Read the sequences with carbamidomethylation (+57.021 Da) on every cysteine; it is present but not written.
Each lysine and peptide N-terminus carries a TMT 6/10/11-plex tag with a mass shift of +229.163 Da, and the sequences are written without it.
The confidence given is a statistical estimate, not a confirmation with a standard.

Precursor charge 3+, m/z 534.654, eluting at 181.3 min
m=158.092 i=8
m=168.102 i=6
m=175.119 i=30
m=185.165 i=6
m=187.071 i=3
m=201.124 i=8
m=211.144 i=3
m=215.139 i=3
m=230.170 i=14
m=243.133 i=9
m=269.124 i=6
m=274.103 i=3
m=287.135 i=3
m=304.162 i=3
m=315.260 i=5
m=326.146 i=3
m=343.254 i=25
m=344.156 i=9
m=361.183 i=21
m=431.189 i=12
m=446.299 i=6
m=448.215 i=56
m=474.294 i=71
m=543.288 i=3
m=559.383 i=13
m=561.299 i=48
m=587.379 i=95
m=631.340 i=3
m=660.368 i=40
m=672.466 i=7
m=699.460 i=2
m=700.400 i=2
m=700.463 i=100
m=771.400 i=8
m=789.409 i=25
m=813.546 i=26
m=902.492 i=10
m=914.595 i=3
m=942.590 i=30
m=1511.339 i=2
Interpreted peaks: [(175.119, "y1 +R"), (304.162, "y2 +E"), (361.183, "y3 +G"), (448.215, "y4 +S"), (561.299, "y5 +I"), (660.368, "y6 +V"), (789.409, "y7 +E"), (902.492, "y8 +L"), (343.254, "b1 +L"), (474.294, "b2 +M"), (587.379, "b3 +L"), (700.463, "b4 +L"), (813.546, "b5 +L"), (942.590, "b6 +E"), (158.092, "y1-NH3"), (287.135, "y2-NH3"), (344.156, "y3-NH3"), (431.189, "y4-NH3"), (543.288, "y5-H2O"), (771.400, "y7-H2O"), (315.260, "a1"), (446.299, "a2"), (559.383, "a3"), (672.466, "a4"), (914.595, "a6"), (187.071, "GE internal"), (201.124, "IS internal"), (215.139, "LE-CO internal"), (243.133, "LE internal"), (274.103, "SGE internal"), (230.170, "tag ion")]
Peptide: LMLLLEVISGER 99%
Intensity explained: 95% | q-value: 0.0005 | Residues the ladder does not order: none

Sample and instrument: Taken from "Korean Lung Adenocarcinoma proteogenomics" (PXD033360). The sample was obtained from Homo sapiens. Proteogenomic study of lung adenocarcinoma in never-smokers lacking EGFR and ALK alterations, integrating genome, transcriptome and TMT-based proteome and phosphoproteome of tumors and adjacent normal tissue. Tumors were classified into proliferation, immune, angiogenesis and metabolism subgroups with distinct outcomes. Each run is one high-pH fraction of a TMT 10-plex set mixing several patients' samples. Conditions of this sample: material: lung tissue; clinical group: never-smoker lung adenocarcinoma without EGFR or ALK alteration; extract: tryptic peptides, high-pH reversed-phase fraction, global proteome; fraction: 12. The proteins underwent trypsin digestion. For these measurements the instrument was Q Exactive and fragmentation was done by HCD.